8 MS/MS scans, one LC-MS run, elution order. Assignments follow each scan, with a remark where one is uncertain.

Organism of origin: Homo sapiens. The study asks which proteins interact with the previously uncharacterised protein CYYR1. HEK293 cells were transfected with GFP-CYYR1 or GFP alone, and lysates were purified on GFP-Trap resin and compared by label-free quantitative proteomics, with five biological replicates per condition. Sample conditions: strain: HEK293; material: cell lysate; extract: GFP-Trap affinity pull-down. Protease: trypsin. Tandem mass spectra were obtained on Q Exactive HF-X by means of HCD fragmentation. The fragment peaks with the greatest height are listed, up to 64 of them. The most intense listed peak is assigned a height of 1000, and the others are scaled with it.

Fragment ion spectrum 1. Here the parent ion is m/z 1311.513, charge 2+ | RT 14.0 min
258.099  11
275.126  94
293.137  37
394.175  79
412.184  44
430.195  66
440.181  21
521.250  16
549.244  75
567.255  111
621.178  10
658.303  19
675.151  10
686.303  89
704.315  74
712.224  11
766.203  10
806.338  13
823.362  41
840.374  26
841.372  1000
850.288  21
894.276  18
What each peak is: none
Best match: unassigned

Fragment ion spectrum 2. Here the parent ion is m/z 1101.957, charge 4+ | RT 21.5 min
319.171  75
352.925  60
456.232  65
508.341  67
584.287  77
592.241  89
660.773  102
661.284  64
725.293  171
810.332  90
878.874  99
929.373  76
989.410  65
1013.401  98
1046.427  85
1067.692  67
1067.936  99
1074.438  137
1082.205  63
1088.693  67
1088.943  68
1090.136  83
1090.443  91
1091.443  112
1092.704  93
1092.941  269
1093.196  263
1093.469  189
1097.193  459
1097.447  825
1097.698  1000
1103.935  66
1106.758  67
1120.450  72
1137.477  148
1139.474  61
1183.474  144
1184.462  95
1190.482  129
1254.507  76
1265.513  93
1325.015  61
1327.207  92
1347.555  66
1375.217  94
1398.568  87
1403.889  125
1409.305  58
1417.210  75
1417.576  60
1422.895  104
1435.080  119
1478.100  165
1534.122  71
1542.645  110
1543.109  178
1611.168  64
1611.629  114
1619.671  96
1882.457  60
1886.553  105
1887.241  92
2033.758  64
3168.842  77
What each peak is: none
Best match: unassigned

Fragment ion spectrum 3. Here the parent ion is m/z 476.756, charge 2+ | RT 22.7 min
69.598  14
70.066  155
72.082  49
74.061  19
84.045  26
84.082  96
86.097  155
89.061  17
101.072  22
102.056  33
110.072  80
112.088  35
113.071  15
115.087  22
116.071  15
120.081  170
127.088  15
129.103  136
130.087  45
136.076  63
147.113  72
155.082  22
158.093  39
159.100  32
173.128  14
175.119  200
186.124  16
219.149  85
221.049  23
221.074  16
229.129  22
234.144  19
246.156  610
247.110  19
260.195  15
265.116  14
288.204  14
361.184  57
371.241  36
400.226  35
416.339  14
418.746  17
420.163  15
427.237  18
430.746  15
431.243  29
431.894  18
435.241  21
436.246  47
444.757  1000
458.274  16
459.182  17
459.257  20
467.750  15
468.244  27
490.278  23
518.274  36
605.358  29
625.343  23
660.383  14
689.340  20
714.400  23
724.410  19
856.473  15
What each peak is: none
Best match: no peptide assigned

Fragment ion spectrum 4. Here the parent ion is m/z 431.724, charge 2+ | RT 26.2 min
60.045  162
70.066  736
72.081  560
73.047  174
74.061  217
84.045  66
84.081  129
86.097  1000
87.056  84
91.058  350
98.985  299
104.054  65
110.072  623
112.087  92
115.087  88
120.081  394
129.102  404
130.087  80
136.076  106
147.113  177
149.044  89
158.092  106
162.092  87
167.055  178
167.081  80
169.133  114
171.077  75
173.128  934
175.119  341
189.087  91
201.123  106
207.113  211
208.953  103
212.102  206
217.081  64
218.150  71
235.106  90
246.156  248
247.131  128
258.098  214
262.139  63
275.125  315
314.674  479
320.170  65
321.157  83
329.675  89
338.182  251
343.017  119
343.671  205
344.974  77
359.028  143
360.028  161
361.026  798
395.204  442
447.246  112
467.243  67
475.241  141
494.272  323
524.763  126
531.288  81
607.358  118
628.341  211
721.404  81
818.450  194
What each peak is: none
Best match: no reliable match
Seems to contain ions of: SLHHPNIVGYR, 3+, precursor 431.57. Ions: y1 175.119, b2 201.123, b3 338.182, y3 395.204, b4 475.241, y4 494.272, y5 607.358, y6 721.404, y7 818.450

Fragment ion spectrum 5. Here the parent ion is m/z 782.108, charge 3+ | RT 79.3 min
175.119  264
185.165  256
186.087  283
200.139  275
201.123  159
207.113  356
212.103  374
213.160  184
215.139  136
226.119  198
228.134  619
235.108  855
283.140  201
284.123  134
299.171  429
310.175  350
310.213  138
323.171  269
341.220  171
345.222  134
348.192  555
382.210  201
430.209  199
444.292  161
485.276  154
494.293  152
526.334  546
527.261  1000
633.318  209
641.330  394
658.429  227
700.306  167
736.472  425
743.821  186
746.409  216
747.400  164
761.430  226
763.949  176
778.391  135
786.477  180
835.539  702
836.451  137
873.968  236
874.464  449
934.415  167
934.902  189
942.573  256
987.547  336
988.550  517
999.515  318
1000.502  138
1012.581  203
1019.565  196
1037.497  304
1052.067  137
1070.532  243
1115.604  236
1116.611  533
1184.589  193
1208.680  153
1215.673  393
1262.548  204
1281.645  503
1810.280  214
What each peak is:
* 310.175 = y2 +YK
* 494.293 = y4 +AI
* 836.451 = y7 +DNL
* 999.515 = y8 +Y
* 1184.589 = y10 +NA
* 1281.645 = y11 +P
* 641.330 = y11^2
* 186.087 = b2 +NA
* 299.171 = b3 +I
* 526.334 = b5 +KV
* 736.472 = b7 +PI
* 835.539 = b8 +V
* 527.261 = y9-NH3^2
* 283.140 = int(PNA)
* 310.213 = int(VPI)
Best match: NAIKVPIVINPNAYDNLAIYK isolated at M+1
P(correct): 90%
Modifications: none
Share of listed intensity explained: 31%
Looks chimeric with: AYIVQLQIEDLTR, 2+, precursor 781.43. Ions: y1 175.119, b2 235.108, b3 348.192, y5 633.318, y6 746.409, y7 874.464, y8 987.547, y9 1115.604

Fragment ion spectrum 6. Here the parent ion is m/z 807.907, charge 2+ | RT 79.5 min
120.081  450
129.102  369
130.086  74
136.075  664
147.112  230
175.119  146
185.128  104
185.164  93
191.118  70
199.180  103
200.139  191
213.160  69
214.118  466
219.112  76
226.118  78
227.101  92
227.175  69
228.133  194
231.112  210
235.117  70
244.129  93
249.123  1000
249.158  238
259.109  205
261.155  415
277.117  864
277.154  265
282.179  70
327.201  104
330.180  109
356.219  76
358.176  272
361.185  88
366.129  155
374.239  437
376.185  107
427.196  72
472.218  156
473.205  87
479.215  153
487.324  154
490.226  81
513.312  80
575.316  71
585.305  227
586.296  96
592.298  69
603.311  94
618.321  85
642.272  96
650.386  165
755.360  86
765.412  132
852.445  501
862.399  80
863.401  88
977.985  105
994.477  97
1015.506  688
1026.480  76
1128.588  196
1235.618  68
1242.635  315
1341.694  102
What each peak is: none
Best match: no peptide assigned

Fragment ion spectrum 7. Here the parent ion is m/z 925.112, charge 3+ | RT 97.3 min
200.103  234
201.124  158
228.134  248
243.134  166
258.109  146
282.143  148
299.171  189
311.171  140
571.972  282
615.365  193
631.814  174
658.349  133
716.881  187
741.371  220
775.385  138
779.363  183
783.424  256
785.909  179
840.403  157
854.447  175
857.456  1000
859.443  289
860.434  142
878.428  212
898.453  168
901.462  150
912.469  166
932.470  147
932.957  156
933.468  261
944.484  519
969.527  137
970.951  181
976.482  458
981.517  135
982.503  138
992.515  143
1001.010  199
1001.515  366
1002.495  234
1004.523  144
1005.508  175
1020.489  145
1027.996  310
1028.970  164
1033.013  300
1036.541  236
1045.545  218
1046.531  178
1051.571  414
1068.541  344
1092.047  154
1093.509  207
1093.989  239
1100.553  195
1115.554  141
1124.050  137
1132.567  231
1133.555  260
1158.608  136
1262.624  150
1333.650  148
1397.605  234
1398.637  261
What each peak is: none
Best match: no peptide assigned
Seems to contain ions of: GIGTVTFEQSIEAVQAISM(+15.99)FNGQLLFDRPM(+15.99)HVK, 4+, precursor 924.72. Ions: b3 228.134, y7 898.453, b9 933.468, y9 1158.608, b12 1262.624

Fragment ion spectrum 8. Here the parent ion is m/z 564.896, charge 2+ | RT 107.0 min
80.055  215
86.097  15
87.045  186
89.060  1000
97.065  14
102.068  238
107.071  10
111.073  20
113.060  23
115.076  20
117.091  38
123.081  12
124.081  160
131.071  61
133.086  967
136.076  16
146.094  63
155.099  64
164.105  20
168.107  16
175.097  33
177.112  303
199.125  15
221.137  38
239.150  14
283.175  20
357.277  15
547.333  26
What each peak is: none
Best match: unassigned